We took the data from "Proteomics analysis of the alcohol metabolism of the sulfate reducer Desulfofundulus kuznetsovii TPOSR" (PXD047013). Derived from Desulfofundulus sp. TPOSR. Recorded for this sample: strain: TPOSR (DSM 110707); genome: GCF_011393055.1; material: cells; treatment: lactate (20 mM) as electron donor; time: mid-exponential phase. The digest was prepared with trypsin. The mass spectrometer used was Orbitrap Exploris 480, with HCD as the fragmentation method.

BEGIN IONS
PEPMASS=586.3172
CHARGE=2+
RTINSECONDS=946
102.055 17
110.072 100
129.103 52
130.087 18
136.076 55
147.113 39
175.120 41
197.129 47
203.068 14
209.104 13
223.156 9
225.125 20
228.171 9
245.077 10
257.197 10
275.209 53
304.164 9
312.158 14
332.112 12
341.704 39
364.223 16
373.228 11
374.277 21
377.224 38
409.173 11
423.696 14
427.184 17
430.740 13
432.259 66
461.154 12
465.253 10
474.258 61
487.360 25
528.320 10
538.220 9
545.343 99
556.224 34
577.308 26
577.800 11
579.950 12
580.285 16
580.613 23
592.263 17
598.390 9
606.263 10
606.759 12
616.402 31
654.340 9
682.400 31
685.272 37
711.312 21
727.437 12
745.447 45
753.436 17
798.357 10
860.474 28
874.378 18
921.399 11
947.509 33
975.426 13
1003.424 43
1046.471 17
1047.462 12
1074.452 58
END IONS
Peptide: (-18.01)-ELSDEELVKK - 0.75
Observed mass: 1170.620 Da
Identified fragments: Imm-E (102.055) | y1-H2O+ (129.103) | y1-NH3+ (130.087) | y1+ (147.113) | a2+ (197.129) | int. SD (203.068) | b2+ (225.125) | int. VK (228.171) | int. DE (245.077) | y2-H2O+ (257.197) | y2+ (275.209) | b3+ (312.158) | int. SDE (332.112) | y6-H2O++ (364.223) | y6++ (373.228) | y3+ (374.277) | b4-H2O+ (409.173) | b4+ (427.184) | y7++ (430.740) | int. SDEE (461.154) | y8-H2O++ (465.253) | y8++ (474.258) | y4+ (487.360) | b5-H2O+ (538.220) | b5+ (556.224) | parent-H2O++ (577.308) | parent-NH3++ (577.800) | y5-H2O+ (598.390) | y5+ (616.402) | b6+ (685.272) | y6-H2O+ (727.437) | y6+ (745.447) | b7+ (798.357) | y7+ (860.474) | y8+ (947.509)